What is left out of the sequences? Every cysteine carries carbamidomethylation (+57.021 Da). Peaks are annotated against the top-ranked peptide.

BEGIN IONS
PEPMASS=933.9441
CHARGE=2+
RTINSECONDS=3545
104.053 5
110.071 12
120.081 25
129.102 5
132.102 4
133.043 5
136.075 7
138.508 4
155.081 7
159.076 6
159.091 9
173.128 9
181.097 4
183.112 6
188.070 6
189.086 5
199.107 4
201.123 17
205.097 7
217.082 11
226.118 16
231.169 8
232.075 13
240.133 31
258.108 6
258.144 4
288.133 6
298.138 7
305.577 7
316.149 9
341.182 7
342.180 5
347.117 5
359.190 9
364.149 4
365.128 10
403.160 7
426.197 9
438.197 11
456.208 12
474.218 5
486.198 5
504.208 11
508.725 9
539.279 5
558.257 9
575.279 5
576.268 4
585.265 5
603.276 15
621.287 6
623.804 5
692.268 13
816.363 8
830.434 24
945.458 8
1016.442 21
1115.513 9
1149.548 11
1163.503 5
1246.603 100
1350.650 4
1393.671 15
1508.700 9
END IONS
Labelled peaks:
mz,ion
132.102,y1
231.169,y2
830.434,y8
945.458,y9
1149.548,y11
575.279,y11(2+)
1246.603,y12
623.804,y12(2+)
1393.671,y13
1508.700,y14
159.076,b2
258.144,b3
359.190,b4
474.218,b5
621.287,b6
240.133,b3-H2O
341.182,b4-H2O
456.208,b5-H2O
603.276,b6-H2O
155.081,internal-PG
173.128,internal-TV-CO
183.112,internal-TV-H2O
189.086,internal-TD-CO
201.123,internal-TV
205.097,internal-GF
217.082,internal-TD
258.108,internal-ADA
298.138,internal-VTD-H2O
316.149,internal-VTD
364.149,internal-TDF
120.081,immonium F
ID: GTVTDFPGFDGRADAEVL, 99%
Mods: none
Formula: C82H123N21O29
Theoretical neutral mass: 1865.8796 Da
Precursor mass error: -3.2 ppm
Bonds covered: 10 of 17
Protein: Annexin A5 (Anxa5, P48036)
Protein's organism: Mus musculus
Precursor neutral mass: 1865.874 Da
Specificity: one end was not made by the enzyme

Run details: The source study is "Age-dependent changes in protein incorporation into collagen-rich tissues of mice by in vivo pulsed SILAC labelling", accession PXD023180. Sample source (organism): Mus musculus. The peptides result from digestion with trypsin. How were the ions fragmented? By HCD.